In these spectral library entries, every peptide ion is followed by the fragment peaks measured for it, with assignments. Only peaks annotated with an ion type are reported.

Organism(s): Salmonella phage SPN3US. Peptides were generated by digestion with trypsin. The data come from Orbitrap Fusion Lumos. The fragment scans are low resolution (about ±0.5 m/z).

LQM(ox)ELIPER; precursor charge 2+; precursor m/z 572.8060
175.15 <0.18> "y1+"; 214.24 <0.04> "a2+"; 225.19 <0.18> "b2-NH3+"; 242.20 <0.43> "b2+";
304.26 <0.04> "y2+"; 372.13 <0.05> "b3-NH3+"; 383.30 <0.04> "y3-H2O+"; 384.27 <0.11> "y3-NH3+";
389.23 <0.11> "b3+"; 401.29 <1.00> "y3+"; 402.34 <0.04> "y3+ 13C"; 452.28 <0.04> "y7++";
500.37 <0.03> "b4-H2O+"; 501.25 <0.10> "b4-NH3+"; 507.26 <0.27> "y8-H2O++"; 514.33 <0.37> "y4+";
516.30 <0.06> "y8++"; 518.30 <0.13> "b4+"; 613.36 <0.03> "b5-H2O+"; 627.43 <0.31> "y5+";
628.42 <0.04> "y5+ 13C"; 631.33 <0.08> "b5+"; 738.42 <0.04> "y6-H2O+"; 756.44 <0.40> "y6+";
757.47 <0.03> "y6+ 13C"; 903.47 <0.55> "y7+"; 904.45 <0.07> "y7+ 13C"; 1014.49 <0.06> "y8-NH3+"
Certainty: 99%

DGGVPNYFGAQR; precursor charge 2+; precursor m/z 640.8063
120.00 <0.16> "imm. F"; 136.16 <0.27> "imm. Y"; 158.13 <0.14> "y1-NH3+"; 173.15 <0.21> "b2+";
175.14 <0.79> "y1+"; 212.10 <0.19> "b3-H2O+"; 230.12 <0.57> "b3+"; 301.16 <0.24> "a4+";
413.15 <0.12> "y4-H2O+"; 431.25 <0.22> "y4+"; 631.98 <0.60> "precursor-H2O++"; 741.39 <0.15> "y6+";
855.50 <0.17> "y7+"; 952.48 <1.00> "y8+"; 953.47 <0.26> "y8+ 13C"
Certainty: 99%